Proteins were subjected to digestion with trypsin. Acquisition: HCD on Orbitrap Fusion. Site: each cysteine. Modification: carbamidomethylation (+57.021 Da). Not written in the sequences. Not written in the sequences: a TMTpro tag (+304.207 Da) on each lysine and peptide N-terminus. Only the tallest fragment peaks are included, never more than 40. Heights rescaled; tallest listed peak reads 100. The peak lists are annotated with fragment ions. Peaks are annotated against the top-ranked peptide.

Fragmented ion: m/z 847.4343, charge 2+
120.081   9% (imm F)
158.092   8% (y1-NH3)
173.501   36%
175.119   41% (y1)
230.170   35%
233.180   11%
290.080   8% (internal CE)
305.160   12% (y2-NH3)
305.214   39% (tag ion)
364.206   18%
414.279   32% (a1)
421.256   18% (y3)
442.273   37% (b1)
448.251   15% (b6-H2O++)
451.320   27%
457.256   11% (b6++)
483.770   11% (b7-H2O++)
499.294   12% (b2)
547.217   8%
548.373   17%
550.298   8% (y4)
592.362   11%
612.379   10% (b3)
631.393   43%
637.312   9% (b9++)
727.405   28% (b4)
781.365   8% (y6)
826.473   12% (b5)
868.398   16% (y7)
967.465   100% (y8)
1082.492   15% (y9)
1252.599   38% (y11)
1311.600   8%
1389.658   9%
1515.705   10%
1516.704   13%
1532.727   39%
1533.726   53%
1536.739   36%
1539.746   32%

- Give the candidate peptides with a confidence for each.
  1. HGLDVSACEVFR, 0.99

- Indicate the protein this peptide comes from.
  Coronin (Coro2b, F1LMV9), residues 328 to 339.

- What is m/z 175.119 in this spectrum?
  m/z 175.119 corresponds to y1, i.e. the last residue (R), charge 1+.